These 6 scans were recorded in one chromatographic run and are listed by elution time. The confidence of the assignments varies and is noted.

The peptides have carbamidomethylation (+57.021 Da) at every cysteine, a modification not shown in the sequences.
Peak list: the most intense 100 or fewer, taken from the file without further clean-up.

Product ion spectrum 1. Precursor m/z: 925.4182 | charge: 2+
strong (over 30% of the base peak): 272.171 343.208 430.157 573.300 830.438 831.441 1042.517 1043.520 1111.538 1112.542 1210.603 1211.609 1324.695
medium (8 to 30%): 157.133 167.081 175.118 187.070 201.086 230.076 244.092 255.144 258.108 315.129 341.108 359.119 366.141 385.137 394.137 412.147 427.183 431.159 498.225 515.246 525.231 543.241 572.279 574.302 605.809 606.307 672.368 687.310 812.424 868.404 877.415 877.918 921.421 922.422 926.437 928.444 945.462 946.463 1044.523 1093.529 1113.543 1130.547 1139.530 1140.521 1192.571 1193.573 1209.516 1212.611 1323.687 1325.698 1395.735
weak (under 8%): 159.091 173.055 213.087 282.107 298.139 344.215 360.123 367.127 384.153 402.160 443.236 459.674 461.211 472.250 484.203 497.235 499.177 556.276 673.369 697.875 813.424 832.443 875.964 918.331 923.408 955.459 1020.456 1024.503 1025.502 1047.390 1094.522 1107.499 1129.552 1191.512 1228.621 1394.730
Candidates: none found
Neutral mass: 1848.822 Da

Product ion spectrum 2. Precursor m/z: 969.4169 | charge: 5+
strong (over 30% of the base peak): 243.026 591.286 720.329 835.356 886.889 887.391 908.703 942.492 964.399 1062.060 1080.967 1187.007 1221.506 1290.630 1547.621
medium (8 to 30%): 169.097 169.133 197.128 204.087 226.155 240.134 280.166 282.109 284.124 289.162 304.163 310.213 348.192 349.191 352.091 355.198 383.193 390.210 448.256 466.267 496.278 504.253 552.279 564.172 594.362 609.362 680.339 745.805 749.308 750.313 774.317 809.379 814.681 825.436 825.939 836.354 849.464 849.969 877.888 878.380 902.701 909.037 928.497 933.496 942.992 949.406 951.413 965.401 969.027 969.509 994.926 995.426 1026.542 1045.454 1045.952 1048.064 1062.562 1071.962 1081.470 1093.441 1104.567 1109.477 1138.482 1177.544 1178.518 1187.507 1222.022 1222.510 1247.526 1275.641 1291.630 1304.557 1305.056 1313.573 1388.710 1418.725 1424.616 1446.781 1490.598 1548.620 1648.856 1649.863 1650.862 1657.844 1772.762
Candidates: not identified
Neutral mass: 4842.048 Da

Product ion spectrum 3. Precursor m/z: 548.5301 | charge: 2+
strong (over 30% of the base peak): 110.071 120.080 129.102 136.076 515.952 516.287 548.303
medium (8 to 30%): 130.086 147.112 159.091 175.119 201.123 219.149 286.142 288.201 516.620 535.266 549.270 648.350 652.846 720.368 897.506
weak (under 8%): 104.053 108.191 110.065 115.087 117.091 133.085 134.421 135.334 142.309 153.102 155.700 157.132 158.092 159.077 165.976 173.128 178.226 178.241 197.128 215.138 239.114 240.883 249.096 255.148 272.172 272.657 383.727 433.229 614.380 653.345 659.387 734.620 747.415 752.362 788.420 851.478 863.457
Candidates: none found
Neutral mass: 1095.046 Da

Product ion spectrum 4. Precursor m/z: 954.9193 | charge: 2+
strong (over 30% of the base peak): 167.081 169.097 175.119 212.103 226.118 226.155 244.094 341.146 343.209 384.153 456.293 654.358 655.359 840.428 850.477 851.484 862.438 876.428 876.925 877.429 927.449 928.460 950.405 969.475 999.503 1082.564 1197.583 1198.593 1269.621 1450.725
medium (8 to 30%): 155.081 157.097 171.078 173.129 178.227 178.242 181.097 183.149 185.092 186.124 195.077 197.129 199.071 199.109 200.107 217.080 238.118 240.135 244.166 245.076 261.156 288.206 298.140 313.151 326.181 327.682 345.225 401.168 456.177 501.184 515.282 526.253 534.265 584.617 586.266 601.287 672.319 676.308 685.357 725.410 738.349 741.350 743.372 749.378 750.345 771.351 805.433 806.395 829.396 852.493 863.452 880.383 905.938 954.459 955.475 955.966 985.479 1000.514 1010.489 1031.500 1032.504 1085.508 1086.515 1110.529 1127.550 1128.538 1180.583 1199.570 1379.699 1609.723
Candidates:
  [Acetyl]-ASCAS[Phospho]IDIEDATQHLR, high, 85%
Theoretical neutral mass: 1907.8085 Da
Bonds covered: 8 of 15
Neutral mass: 1907.824 Da
Peak assignments: 175.119 = y1, 288.206 = y2, 654.358 = y5, 725.410 = y6, 840.428 = y7, 969.475 = y8, 1082.564 = y9, 1197.583 = y10, 1379.699 = y12-H3PO4, 1450.725 = y13-H3PO4, 501.184 = b5-H3PO4, 905.938 = p-H3PO4++, 655.359 = y5 iso1, 1198.593 = y10 iso1

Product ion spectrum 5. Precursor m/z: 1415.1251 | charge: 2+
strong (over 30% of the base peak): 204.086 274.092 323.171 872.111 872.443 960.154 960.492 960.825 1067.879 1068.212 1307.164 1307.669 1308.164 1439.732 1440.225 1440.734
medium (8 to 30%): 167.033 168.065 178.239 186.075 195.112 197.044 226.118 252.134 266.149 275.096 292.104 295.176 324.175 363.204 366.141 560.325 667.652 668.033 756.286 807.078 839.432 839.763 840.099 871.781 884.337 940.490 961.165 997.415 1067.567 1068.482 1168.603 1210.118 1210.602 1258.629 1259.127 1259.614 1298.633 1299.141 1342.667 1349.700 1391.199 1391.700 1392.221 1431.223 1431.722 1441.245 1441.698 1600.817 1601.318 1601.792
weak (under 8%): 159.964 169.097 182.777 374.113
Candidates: unknown
Neutral mass: 2828.236 Da

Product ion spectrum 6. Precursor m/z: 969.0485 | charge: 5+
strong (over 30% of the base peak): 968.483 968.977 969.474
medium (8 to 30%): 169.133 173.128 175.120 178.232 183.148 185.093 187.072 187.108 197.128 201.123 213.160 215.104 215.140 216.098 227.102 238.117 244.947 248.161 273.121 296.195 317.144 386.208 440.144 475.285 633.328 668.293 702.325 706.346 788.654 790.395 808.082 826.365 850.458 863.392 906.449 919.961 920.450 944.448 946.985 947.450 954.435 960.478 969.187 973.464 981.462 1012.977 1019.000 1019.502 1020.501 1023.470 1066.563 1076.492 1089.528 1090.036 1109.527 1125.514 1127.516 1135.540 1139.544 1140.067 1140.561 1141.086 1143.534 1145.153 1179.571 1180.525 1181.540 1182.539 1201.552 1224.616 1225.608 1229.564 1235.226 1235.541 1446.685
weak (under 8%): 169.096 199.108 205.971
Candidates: no reliable match
Neutral mass: 4840.206 Da

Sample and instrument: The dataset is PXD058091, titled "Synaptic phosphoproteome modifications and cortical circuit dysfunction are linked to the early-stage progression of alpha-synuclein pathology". Source species: Mus musculus. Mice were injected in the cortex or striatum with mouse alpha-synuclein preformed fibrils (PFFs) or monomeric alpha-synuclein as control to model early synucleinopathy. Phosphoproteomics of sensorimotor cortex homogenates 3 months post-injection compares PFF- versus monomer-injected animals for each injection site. Sample details: strain: C57; material: sensorimotor cortex homogenate; treatment: alpha-synuclein preformed fibrils; time: 3 months post-injection; extract: phosphopeptide enrichment (PolyMAC). Digestion protease: trypsin. MS/MS on Orbitrap Fusion Lumos, fragmentation by HCD.